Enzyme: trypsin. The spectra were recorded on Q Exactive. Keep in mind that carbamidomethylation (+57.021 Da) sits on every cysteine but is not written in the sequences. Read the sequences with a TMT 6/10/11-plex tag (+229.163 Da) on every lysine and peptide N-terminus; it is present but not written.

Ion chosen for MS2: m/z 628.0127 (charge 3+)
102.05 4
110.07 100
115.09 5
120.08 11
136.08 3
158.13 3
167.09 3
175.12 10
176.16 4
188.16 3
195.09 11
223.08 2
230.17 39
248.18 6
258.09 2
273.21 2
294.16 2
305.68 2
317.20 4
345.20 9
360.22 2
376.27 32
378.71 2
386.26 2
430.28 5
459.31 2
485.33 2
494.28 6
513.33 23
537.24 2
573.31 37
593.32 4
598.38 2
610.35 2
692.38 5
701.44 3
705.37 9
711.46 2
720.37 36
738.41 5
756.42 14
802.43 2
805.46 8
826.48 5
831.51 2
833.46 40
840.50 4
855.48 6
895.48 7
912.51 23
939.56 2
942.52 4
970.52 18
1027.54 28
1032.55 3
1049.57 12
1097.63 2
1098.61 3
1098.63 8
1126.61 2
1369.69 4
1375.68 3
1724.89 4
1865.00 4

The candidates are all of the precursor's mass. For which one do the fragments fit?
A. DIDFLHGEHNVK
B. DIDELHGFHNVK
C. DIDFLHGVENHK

C, DIDFLHGVENHK.

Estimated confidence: almost certain, 99%
Annotation: 110.07 is imm(H), 833.46 is b5, 230.17 is intact tag, 573.31 is b3, 720.37 is b4, 376.27 is y1, 1027.54 is b7, 513.33 is y2, 912.51 is y6, 970.52 is b6, 756.42 is y4, 1049.57 is y7, 120.08 is imm(F), 195.09 is int HG, 345.20 is b1, 805.46 is a5, 895.48 is y6-NH3, 855.48 is y5, 692.38 is a4, 738.41 is y4-H2O, 430.28 is a2, 102.05 is imm(E), 317.20 is a1, 942.52 is a6, 1369.69 is b10, 1098.61 is a8, 167.09 is int HG-CO, 1032.55 is y7-NH3, 294.16 is int HGV, 305.68 is y3-NH3²⁺, 610.35 is y3-NH3, 378.71 is y4²⁺, 1126.61 is b8